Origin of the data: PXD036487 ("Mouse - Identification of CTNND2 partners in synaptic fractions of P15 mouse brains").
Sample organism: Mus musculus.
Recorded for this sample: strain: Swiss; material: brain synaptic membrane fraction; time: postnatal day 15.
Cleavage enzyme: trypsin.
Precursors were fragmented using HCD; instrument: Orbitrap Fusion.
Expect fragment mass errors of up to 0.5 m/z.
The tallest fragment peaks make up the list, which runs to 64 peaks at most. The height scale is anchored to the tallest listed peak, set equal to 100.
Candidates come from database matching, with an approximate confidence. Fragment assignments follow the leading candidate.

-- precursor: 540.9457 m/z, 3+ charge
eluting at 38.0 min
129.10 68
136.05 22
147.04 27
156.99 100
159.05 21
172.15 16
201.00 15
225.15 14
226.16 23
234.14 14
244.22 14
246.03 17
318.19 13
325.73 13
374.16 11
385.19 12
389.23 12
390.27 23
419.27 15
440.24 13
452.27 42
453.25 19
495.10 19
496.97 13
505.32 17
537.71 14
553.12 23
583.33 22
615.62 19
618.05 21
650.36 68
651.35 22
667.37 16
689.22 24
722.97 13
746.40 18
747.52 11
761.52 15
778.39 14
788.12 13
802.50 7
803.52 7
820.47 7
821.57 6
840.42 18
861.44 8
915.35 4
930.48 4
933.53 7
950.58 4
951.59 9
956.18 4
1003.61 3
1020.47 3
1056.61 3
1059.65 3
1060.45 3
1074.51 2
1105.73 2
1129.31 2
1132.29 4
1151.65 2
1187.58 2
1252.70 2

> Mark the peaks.
147.04 (y1 +K), 234.14 (y2 +S), 390.27 (y4 +GV), 553.12 (y5 +Y), 650.36 (y6 +P), 325.73 (y6 2+), 778.39 (y7 +Q), 1003.61 (y10 +AGP), 374.16 (b3 +KMN), 505.32 (b4 +M), 689.22 (b6 +LA), 746.40 (b7 +G), 129.10 (y1-H2O), 915.35 (y9-NH3), 136.05 (Y immonium), 651.35 (y6 isotope), 747.52 (b7 isotope)

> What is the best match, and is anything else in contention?
- KMNMLAGPQPYGVSK (confidence 0.99)

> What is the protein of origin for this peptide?
182 kDa tankyrase-1-binding protein (Tnks1bp1, P58871), residues 80 to 94.